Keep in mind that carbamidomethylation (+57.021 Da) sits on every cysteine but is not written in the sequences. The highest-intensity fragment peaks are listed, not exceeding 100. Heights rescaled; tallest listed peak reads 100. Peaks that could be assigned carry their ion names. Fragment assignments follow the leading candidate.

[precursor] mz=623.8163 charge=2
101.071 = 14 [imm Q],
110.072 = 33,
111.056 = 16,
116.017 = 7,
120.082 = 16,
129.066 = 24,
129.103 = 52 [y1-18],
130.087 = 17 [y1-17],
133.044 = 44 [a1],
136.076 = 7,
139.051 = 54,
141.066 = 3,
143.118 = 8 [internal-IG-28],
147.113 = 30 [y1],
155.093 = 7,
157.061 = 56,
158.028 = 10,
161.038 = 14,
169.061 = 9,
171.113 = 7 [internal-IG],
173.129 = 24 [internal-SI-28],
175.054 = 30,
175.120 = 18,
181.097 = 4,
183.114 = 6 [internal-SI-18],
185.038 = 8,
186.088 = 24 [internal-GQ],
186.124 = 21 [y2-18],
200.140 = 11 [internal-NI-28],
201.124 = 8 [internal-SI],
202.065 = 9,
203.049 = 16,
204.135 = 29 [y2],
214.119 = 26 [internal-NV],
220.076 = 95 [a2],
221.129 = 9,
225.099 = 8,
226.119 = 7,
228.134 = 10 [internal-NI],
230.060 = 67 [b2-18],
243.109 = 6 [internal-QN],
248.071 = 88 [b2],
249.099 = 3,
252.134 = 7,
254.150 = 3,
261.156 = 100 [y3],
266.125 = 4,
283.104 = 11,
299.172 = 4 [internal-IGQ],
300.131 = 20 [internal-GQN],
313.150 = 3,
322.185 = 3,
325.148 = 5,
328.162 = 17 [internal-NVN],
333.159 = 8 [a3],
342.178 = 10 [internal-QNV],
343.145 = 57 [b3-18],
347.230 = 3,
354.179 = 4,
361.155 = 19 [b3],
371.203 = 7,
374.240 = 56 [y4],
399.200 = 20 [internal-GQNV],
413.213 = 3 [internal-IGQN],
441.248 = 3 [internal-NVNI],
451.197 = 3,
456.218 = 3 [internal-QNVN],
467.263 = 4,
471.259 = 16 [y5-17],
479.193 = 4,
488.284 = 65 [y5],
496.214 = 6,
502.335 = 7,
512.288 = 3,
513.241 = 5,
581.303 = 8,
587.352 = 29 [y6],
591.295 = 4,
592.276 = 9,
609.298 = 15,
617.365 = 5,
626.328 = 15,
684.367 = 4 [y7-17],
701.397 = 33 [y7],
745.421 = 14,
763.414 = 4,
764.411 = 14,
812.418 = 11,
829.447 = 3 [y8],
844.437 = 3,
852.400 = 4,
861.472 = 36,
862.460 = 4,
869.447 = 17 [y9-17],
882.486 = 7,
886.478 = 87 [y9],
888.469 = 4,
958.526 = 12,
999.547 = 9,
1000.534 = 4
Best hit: CSIGQNVNIGGK [99%]
PTMs: only the fixed ones
Chemical formula: C50H87N17O18S
Monoisotopic mass: 1245.6136 Da
Mass error: +3.6 ppm
Bond coverage: 10 of 11
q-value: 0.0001
Neutral mass: 1245.618 Da
Order not fixed by the main ion series: C1-S2

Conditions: Recorded for this sample: organism: Treponema sp. T19; material: cell pellet. For digestion, trypsin was used. Analysis was carried out on Q Exactive.